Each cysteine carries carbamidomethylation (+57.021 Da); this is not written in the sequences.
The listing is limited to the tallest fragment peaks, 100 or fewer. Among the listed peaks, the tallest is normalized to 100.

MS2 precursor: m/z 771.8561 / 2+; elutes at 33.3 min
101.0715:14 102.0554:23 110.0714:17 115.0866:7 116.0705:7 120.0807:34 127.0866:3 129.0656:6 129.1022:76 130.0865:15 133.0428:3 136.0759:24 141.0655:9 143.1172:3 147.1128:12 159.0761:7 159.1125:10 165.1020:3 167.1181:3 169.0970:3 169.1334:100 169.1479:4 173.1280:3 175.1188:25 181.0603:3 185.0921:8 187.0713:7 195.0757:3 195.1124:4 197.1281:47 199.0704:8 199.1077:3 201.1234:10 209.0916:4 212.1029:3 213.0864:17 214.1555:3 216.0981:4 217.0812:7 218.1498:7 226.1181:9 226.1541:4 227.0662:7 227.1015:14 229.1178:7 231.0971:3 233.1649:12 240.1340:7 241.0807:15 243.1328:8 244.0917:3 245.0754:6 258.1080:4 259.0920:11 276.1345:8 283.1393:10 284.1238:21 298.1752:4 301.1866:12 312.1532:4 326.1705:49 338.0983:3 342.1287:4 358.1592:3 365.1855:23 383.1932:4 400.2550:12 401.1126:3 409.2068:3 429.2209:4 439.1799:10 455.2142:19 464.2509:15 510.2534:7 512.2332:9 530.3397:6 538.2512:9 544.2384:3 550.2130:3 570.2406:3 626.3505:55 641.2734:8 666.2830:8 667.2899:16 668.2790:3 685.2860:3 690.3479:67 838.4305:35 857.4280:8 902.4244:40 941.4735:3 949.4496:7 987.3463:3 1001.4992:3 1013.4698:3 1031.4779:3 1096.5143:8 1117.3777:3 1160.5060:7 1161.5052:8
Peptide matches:
1. ADPVEEPDPEVM[+15.9949]AK | 0.99
Modifications: oxidation on M12
Chemical formula: C65H103N15O26S
Monoisotopic mass: 1541.6919 Da
Precursor error: +3.7 ppm
Backbone bonds with an ion: 10 of 13
From protein: Heterogeneous nuclear ribonucleoprotein R (HNRNPR, O43390)
Residues the ladder does not order: A1-D2, P7-D8, P9-E10
Annotated peaks:
| m/z | ion |
|---|---|
| 102.0554 | Imm-E |
| 129.1022 | y1-H2O |
| 130.0865 | y1-NH3 |
| 147.1128 | y1 |
| 159.0761 | a2 |
| 187.0713 | b2 |
| 201.1234 | y2-NH3 |
| 218.1498 | y2 |
| 284.1238 | b3 |
| 301.1866 | y3-CH4SO |
| 312.1532 | internal-DPV |
| 326.1705 | internal-PVE |
| 342.1287 | internal-EPD |
| 358.1592 | internal-VEE |
| 365.1855 | y3 |
| 383.1932 | b4 |
| 400.2550 | y4-CH4SO |
| 439.1799 | internal-EPDP |
| 455.2142 | internal-PVEE |
| 464.2509 | y4 |
| 512.2332 | b5 |
| 538.2512 | internal-PDPEV |
| 626.3505 | y6-CH4SO |
| 641.2734 | b6 |
| 667.2899 | internal-PVEEPD |
| 685.2860 | internal-PDPEVM[+15.9949] |
| 690.3479 | y6 |
| 838.4305 | y8-CH4SO |
| 902.4244 | y8 |
| 1013.4698 | y9-H2O |
| 1031.4779 | y9 |
| 1096.5143 | y10-CH4SO |
| 1160.5060 | y10 |
| 1161.5052 | y10 isotope |

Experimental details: Material from Homo sapiens was analysed. Conditions of this sample: strain: primary human umbilical vein endothelial cells (HUVEC); material: cells; extract: nuclear protein fraction; treatment: untreated control; method: Q Exactive, data-dependent label-free. Dissociation method: HCD.